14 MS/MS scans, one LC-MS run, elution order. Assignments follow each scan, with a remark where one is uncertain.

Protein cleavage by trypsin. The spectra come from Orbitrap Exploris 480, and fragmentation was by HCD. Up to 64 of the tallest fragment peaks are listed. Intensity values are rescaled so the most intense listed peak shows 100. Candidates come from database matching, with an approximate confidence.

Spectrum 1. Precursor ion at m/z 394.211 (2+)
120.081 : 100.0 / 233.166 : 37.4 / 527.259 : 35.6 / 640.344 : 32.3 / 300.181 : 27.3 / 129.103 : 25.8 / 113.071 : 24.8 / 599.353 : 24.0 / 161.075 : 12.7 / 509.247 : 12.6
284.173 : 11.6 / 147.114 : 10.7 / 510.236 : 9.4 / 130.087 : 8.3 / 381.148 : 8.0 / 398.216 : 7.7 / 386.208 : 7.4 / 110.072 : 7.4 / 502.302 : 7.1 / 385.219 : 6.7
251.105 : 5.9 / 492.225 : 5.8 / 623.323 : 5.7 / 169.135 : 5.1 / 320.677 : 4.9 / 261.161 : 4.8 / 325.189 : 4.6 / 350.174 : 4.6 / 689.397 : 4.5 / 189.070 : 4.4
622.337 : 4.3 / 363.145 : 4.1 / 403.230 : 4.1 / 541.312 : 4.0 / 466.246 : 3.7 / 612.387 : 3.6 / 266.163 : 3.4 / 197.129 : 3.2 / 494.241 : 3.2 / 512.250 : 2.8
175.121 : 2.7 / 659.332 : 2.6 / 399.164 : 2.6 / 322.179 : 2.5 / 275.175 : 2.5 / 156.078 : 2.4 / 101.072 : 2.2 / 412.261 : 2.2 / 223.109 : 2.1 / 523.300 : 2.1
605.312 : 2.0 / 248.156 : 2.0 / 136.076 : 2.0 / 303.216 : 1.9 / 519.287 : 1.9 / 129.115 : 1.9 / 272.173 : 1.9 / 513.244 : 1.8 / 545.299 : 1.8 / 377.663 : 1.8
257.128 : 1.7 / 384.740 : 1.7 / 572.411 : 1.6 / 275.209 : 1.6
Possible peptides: {"GMPVQQK": "very strong, 99%"}
Mods: none
Monoisotopic mass: 786.4058 Da
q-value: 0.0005
Precursor neutral mass: 786.407 Da
Interpreted peaks:
y5++ 300.181
y1-H2O 129.103
y5 599.353
a2 161.075
y1 147.114
y1-NH3 130.087
y3-NH3 386.208
y4 502.302
y3-H2O 385.219
b2 189.070
y3 403.230
y2 275.175
immonium Q 101.072
b5 513.244

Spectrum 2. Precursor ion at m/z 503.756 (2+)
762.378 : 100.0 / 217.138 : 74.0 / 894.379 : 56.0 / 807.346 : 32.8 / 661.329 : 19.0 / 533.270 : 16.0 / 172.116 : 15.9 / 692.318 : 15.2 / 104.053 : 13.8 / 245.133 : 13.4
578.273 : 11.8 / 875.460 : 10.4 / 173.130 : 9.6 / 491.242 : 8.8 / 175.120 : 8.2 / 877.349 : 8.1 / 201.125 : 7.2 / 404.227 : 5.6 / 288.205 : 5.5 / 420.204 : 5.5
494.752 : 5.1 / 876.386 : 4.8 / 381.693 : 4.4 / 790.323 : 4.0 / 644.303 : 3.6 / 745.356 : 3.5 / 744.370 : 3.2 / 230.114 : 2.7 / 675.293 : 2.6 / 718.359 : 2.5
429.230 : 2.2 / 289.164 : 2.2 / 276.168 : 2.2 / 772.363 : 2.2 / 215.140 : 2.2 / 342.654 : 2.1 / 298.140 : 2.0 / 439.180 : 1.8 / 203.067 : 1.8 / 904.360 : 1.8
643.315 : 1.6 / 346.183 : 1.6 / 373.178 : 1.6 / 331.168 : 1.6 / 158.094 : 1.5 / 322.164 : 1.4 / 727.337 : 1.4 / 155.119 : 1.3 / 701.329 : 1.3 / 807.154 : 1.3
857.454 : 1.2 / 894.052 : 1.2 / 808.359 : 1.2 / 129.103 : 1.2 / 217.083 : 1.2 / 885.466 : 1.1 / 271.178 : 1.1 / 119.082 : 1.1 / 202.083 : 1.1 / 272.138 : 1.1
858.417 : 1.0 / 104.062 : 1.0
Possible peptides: {"MITQEQTR": "very strong, 99%"}
Mods: none
Monoisotopic mass: 1005.4913 Da
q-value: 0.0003
Precursor neutral mass: 1005.497 Da
Interpreted peaks:
y6 762.378
a2 217.138
y5 661.329
y4 533.270
immonium M 104.053
b2 245.133
y7 875.460
y1 175.120
y3 404.227
parent-H2O++ 494.752
y6++ 381.693
y5-NH3 644.303
y6-NH3 745.356
y6-H2O 744.370
int(TQ) 230.114
y7-H2O++ 429.230
y2 276.168
int(IT) 215.140
y5-H2O 643.315
b3 346.183
y6-NH3++ 373.178
y5++ 331.168
y1-NH3 158.094
y5-H2O++ 322.164
y7-H2O 857.454
Probably co-isolated: ISDNSAMNR (2+), giving b2 201.125, y2 289.164, y3 420.204, y4 491.242, y5 578.273, y6 692.318, y7 807.346, y8 894.379

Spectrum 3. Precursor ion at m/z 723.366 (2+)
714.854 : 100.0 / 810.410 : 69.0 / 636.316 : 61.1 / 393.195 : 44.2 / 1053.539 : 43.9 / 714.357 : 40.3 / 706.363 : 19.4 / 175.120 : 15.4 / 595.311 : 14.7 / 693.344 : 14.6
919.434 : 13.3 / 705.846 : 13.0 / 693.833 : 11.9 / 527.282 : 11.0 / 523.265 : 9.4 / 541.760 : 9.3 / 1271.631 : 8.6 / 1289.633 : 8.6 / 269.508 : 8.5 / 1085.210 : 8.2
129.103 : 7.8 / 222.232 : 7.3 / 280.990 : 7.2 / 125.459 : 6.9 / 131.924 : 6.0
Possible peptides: {"RGELAPADKDMSR": "strong, 90%"}
Mods: none
Monoisotopic mass: 1444.7093 Da
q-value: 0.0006
Precursor neutral mass: 1444.717 Da
Interpreted peaks:
parent-NH3++ 714.854
b8 810.410
y5 636.316
y3 393.195
b10 1053.539
parent-H2O++ 714.357
y1 175.120
y8 919.434
y12 1289.633

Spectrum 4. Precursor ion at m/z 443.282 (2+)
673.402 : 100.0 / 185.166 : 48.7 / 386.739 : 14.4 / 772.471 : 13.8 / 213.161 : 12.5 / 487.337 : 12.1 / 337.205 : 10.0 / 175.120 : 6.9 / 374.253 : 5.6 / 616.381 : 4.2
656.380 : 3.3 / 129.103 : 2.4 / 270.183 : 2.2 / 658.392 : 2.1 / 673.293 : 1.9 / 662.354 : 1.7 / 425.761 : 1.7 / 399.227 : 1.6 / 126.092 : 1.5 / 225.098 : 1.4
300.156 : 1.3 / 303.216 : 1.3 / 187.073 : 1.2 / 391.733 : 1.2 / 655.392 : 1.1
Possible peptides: {"LVGEIAKR": "very strong, 99%"}
Mods: none
Monoisotopic mass: 884.5444 Da
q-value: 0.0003
Precursor neutral mass: 884.549 Da
Interpreted peaks:
y6 673.402
a2 185.166
y7++ 386.739
y7 772.471
b2 213.161
y4 487.337
y6++ 337.205
y1 175.120
y3 374.253
y5 616.381
y6-NH3 656.380
b3 270.183
b4 399.227
int(GEI) 300.156
y2 303.216
int(GE) 187.073
y6-H2O 655.392

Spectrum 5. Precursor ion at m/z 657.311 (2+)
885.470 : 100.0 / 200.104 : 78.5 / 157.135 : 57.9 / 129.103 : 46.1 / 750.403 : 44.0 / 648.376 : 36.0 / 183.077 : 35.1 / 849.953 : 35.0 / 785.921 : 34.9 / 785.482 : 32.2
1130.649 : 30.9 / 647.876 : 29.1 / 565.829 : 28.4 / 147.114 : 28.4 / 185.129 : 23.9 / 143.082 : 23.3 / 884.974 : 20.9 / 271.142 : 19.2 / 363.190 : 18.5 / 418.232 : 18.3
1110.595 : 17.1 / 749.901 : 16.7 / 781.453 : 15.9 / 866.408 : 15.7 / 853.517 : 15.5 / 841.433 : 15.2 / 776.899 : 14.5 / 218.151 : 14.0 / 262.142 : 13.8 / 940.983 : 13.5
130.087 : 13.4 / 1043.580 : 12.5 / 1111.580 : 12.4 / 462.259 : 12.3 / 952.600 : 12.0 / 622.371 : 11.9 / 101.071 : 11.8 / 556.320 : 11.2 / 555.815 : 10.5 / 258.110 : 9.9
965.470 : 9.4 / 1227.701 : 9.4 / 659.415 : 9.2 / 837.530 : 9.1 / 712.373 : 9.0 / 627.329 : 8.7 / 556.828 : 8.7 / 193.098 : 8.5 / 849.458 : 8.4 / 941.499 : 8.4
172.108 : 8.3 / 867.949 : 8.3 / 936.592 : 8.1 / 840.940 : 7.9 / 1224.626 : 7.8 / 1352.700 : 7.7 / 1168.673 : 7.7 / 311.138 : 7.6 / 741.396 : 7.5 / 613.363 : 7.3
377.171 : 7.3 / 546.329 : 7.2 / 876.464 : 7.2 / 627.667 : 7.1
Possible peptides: {"GYQVADDKFDR": "weak, 60%", "none of these": "weak, 40%"}
Precursor neutral mass: 1312.607 Da
Interpreted peaks:
y7 866.408
immonium Q 101.071
y8 965.470
a2 193.098

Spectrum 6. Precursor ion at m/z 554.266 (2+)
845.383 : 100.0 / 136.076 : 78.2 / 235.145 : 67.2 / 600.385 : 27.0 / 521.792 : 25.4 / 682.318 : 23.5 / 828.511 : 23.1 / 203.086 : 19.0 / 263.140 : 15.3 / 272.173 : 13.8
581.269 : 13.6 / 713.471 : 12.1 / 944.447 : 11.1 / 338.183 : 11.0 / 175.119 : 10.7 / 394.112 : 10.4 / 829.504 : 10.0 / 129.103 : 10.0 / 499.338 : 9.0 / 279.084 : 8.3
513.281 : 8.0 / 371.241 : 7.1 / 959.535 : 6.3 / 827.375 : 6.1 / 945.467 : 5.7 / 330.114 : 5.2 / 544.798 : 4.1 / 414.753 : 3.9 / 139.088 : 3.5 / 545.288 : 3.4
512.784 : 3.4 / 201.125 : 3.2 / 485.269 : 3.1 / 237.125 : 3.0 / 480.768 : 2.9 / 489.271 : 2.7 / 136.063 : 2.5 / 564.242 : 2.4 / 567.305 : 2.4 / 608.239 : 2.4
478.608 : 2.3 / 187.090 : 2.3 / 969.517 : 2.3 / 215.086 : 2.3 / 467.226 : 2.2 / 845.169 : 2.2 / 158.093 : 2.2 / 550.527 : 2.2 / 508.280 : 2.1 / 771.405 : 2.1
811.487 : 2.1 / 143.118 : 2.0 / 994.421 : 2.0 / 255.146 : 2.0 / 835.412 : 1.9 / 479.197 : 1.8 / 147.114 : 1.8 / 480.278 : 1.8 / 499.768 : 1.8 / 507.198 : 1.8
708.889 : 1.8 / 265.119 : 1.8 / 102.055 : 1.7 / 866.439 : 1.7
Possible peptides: {"YVYTNEYR": "strong, 90%"}
Mods: none
Monoisotopic mass: 1106.5033 Da
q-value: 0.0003
Precursor neutral mass: 1106.517 Da
Interpreted peaks:
y6 845.383
immonium Y 136.076
a2 235.145
y5 682.318
b2 263.140
y4 581.269
y7 944.447
y2 338.183
y1 175.119
y6-H2O 827.375
int(YT-CO) 237.125
y4-NH3 564.242
y3 467.226
y1-NH3 158.093
int(YT) 265.119
immonium E 102.055
Probably co-isolated: M[Oxidation]MDITKVPR (2+), giving y2 272.173, b2 279.084, y3 371.241, b3 394.112, y4 499.338, b4 507.198, y5 600.385, y6 713.471, b7 835.412, y8 959.535

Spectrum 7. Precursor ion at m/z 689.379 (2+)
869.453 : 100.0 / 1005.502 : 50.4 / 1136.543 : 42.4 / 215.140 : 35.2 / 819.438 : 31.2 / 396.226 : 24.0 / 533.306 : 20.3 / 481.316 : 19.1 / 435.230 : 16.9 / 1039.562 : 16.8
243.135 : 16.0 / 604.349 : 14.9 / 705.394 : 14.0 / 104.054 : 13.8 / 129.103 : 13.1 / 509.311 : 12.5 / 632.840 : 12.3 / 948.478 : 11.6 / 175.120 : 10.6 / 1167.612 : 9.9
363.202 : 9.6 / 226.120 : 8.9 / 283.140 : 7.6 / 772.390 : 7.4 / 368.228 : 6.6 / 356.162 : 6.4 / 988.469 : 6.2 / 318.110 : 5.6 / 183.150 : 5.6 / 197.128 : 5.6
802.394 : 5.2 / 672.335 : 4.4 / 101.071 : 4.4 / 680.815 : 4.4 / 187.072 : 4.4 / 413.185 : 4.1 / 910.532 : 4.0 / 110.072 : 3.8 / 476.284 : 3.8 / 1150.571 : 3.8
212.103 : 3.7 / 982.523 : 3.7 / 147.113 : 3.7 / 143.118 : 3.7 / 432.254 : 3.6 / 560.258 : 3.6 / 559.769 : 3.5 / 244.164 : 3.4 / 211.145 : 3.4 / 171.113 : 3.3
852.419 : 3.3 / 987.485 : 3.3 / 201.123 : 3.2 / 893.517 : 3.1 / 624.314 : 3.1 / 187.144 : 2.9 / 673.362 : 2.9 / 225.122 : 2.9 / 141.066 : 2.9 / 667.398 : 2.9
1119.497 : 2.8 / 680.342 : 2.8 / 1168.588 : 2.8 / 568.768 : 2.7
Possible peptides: {"LPQGLPPQDVSAR": "very strong, 99%"}
Mods: none
Monoisotopic mass: 1376.7412 Da
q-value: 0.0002
Precursor neutral mass: 1376.743 Da
Interpreted peaks:
y8 869.453
b4 396.226
a5 481.316
y8++ 435.230
y10 1039.562
b5 509.311
y12++ 632.840
y1 175.120
y11 1167.612
int(PQG) 283.140
y7 772.390
a4 368.228
a2 183.150
immonium Q 101.071
y9 982.523
y4 432.254
b2 211.145
y8-NH3 852.419

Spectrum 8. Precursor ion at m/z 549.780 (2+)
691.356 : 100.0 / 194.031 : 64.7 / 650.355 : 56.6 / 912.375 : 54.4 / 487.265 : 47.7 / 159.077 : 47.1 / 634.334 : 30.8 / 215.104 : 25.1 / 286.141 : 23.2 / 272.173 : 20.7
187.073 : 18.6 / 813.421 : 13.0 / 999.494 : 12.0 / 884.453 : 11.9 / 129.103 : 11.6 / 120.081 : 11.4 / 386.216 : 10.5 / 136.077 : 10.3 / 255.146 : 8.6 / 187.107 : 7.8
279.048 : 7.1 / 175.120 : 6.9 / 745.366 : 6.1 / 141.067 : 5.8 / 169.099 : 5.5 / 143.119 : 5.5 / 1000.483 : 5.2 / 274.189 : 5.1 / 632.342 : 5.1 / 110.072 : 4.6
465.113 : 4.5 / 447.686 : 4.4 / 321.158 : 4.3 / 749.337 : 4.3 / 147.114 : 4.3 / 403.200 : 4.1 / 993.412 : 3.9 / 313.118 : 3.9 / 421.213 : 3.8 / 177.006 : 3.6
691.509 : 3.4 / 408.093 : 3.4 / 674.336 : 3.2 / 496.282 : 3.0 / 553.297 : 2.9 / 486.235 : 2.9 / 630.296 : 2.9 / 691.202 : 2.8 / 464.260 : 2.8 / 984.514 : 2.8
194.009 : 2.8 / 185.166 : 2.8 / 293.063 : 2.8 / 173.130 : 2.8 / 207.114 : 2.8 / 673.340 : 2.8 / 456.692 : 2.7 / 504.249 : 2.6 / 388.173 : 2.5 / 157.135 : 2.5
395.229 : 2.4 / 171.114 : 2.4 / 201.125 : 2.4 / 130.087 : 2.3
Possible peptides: {"VDAYPGTTFK": "very strong, 99%"}
Mods: none
Monoisotopic mass: 1097.5393 Da
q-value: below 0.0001
Precursor neutral mass: 1097.545 Da
Interpreted peaks:
y6 650.355
b2 215.104
b3 286.141
y7 813.421
y9 999.494
y8 884.453
y1-H2O 129.103
immonium F 120.081
immonium Y 136.077
a2 187.107
y6-H2O 632.342
y1 147.114
y4 496.282
y5 553.297
int(PGTTF) 504.249
y3 395.229
y1-NH3 130.087

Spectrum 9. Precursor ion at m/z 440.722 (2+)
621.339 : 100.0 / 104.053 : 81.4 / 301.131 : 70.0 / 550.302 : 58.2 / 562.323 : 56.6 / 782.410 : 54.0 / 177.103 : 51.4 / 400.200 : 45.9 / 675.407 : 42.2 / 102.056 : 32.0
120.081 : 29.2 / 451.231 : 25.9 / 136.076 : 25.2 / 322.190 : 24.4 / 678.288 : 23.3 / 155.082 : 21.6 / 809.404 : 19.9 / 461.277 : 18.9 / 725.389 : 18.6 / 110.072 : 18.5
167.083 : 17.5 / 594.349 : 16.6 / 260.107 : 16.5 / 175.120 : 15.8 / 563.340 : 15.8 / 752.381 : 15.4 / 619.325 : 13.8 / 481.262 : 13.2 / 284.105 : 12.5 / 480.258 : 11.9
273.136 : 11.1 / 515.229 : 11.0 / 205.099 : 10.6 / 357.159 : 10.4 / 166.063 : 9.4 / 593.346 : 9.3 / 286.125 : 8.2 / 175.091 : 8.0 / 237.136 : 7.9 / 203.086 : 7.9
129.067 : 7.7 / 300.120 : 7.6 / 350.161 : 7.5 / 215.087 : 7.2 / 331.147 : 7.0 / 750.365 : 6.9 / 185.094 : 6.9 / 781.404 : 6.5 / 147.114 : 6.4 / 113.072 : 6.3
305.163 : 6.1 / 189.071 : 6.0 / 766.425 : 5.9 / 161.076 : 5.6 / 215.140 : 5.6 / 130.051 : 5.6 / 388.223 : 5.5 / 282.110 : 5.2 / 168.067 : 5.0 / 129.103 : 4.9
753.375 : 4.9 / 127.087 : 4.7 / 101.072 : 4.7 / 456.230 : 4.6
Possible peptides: {"AGMAVEFR": "very strong, 99%"}
Mods: none
Monoisotopic mass: 879.4273 Da
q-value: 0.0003
Precursor neutral mass: 879.429 Da
Interpreted peaks:
y5 621.339
immonium M 104.053
y4 550.302
immonium E 102.056
immonium F 120.081
y3 451.231
y2 322.190
y7 809.404
b3 260.107
y1 175.120
y6 752.381
b2 129.067
b4 331.147
y2-NH3 305.163
a2 101.072

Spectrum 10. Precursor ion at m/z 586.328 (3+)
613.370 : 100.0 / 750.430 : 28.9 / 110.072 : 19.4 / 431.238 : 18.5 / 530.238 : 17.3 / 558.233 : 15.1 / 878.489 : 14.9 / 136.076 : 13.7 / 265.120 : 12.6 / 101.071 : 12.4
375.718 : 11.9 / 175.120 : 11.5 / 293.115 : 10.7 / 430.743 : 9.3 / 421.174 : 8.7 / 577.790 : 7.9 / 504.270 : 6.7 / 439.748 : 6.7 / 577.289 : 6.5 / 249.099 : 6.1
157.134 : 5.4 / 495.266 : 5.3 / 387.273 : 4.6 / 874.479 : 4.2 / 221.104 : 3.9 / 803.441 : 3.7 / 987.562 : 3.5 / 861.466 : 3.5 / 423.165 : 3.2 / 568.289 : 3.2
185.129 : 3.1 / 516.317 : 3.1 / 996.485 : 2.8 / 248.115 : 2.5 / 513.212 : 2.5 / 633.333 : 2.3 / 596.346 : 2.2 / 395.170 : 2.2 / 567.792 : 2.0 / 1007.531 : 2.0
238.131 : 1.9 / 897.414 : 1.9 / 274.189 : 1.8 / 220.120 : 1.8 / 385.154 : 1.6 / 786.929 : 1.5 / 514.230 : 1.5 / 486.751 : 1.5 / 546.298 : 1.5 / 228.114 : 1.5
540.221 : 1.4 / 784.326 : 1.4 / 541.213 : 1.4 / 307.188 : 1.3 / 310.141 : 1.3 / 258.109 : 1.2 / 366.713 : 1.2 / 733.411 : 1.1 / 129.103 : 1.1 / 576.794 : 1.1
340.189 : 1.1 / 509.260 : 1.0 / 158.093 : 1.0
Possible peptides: {"ALATQDAVIAGLSGDAKR": "strong, 90%"}
Mods: none
Monoisotopic mass: 1755.9479 Da
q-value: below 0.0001
Precursor neutral mass: 1755.962 Da
Interpreted peaks:
immonium Q 101.071
y1 175.120
a2 157.134
y9 874.479
y8 803.441
y10 987.562
b2 185.129
y6 633.333
y16++ 786.929
y5 546.298
y1-NH3 158.093

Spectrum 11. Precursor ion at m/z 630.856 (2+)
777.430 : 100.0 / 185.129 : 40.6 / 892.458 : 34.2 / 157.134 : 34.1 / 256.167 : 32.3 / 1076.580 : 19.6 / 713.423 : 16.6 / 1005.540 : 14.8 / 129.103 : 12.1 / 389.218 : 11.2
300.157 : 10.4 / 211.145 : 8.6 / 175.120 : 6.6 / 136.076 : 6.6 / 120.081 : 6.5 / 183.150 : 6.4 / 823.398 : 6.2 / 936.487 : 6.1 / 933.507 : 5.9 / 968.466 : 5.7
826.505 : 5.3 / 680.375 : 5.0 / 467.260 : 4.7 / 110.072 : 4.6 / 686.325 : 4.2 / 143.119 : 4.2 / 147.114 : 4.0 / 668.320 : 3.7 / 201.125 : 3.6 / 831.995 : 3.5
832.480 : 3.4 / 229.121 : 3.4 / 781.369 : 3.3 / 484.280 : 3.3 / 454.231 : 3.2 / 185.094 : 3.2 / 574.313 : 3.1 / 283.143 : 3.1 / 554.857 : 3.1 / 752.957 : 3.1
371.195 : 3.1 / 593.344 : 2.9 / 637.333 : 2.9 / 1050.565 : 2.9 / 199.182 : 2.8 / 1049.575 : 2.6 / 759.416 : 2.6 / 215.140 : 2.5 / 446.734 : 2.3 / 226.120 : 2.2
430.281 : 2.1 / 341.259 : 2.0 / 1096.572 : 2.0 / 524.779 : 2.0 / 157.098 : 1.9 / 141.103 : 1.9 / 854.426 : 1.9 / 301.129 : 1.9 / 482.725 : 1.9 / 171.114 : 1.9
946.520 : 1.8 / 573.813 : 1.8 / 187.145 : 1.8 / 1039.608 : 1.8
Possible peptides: {"ALALDPSYALAR": "very strong, 99%"}
Mods: none
Monoisotopic mass: 1259.6874 Da
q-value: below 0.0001
Precursor neutral mass: 1259.697 Da
Interpreted peaks:
y7 777.430
b2 185.129
y8 892.458
a2 157.134
b3 256.167
y10 1076.580
y9 1005.540
y7++ 389.218
int(ALD) 300.157
y1 175.120
immonium Y 136.076
y6 680.375
int(LD-CO) 201.125
int(LD) 229.121
b5 484.280
int(PS) 185.094
y5 593.344
y7-H2O 759.416
y8++ 446.734
y4 430.281
int(PS-CO) 157.098
Probably co-isolated: YHNLGTPANVLPLNELK (3+), giving y1 147.114, b2 301.129, b6 686.325, y6 713.423, y7 826.505, b8 854.426, b9 968.466

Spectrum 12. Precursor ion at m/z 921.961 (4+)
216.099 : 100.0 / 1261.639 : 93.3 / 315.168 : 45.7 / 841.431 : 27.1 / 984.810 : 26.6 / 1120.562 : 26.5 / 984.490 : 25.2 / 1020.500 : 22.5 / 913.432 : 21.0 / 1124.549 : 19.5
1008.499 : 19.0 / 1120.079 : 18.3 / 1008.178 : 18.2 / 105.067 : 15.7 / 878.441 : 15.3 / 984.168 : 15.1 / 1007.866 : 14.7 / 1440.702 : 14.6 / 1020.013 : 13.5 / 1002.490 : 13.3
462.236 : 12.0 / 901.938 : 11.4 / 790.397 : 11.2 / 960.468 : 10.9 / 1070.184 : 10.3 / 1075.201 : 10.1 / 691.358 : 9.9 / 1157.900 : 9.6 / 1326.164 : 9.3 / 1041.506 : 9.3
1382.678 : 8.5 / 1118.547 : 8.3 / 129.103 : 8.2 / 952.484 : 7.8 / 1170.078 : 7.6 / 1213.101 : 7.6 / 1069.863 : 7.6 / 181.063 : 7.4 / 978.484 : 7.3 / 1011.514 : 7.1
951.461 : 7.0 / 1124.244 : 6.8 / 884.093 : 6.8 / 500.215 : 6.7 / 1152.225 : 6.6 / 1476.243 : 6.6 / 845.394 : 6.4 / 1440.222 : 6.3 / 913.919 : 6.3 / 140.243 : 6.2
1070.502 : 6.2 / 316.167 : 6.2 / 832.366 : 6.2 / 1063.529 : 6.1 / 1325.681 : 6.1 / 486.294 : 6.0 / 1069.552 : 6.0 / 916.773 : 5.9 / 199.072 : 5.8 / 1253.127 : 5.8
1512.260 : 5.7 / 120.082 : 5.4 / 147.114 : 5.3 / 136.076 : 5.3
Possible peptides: {"SQVFTTAADNQPSVSIHVLQGERPMANDNMTLGR": "strong, 90%"}
Mods: none
Monoisotopic mass: 3683.7784 Da
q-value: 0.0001
Precursor neutral mass: 3683.815 Da
Interpreted peaks:
b2 216.099
y23++ 1261.639
b3 315.168
y23+++ 841.431
y20++ 1120.079
y18++ 1020.013
b4 462.236
y16++ 901.938
b27+++ 960.468
y30+++ 1075.201
y6 691.358
y29+++ 1041.506
y25++ 1382.678
y22++ 1213.101
y17++ 951.461
y15++ 845.394
b27++ 1440.222
y24++ 1325.681
b2-NH3 199.072
y23-NH3++ 1253.127
immonium F 120.082

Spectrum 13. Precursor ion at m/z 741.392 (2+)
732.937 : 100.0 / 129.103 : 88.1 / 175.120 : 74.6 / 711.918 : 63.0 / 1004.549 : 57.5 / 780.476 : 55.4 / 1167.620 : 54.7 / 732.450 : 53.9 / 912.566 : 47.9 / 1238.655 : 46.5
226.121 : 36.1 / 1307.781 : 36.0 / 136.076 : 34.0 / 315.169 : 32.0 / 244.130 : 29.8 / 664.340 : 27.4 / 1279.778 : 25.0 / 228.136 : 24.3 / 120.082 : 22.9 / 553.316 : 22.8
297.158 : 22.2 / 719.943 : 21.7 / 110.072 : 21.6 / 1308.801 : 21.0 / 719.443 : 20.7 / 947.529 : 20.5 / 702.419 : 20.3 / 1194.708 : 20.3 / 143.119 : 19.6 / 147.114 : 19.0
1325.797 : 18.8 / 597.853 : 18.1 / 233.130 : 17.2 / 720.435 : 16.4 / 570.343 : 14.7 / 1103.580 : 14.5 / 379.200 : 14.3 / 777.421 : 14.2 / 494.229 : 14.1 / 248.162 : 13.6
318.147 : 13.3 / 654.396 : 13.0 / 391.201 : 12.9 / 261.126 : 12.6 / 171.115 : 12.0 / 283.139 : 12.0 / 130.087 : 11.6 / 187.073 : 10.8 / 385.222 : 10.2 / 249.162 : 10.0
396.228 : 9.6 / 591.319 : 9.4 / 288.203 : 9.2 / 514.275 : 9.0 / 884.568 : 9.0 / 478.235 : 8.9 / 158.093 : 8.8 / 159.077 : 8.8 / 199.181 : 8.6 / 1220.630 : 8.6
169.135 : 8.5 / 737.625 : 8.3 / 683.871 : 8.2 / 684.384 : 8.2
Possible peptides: {"DKAYGGLLGLDMTK": "very strong, 99%"}
Mods: none
Monoisotopic mass: 1480.7596 Da
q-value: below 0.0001
Precursor neutral mass: 1480.769 Da
Interpreted peaks:
y1-H2O 129.103
y10 1004.549
y11 1167.620
y12 1238.655
b2-H2O 226.121
immonium Y 136.076
b3 315.169
b2 244.130
y6 664.340
int(GGL) 228.136
b3-H2O 297.158
y9 947.529
y1 147.114
b11 1103.580
y3 379.200
y7 777.421
y4 494.229
y2 248.162
int(YGGL) 391.201
y1-NH3 130.087
b4 478.235
y12-H2O 1220.630
y13++ 683.871

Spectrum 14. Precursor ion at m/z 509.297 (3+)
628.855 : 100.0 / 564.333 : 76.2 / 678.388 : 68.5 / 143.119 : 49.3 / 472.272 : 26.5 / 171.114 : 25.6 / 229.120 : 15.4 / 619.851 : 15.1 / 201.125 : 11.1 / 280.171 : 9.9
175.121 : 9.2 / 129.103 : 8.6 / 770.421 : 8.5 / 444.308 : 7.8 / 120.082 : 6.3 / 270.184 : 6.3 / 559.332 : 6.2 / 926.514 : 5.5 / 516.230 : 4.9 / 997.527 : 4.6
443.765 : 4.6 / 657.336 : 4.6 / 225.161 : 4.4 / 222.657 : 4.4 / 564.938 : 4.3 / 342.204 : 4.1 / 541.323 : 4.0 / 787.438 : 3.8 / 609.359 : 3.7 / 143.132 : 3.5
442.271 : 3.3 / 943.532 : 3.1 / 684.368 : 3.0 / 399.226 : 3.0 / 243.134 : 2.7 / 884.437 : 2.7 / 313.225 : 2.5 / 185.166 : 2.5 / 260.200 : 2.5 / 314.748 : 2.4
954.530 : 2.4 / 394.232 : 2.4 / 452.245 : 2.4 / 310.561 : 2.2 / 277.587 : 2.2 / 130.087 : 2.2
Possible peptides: {"GLVELAGVLDDRIR": "very strong, 99%"}
Mods: none
Monoisotopic mass: 1524.8624 Da
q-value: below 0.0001
Precursor neutral mass: 1524.869 Da
Interpreted peaks:
y11++ 628.855
y10++ 564.333
y12++ 678.388
a2 143.119
y8++ 472.272
b2 171.114
int(VE) 229.120
b12++ 619.851
int(VE-CO) 201.125
y4++ 280.171
y1 175.121
y6-NH3 770.421
y3 444.308
b3 270.184
y4 559.332
y8-NH3 926.514
y7++ 443.765
y5-NH3 657.336
y3++ 222.657
int(LVE) 342.204
y4-H2O 541.323
y6 787.438
y8 943.532
b4 399.226
int(EL) 243.134
y6++ 394.232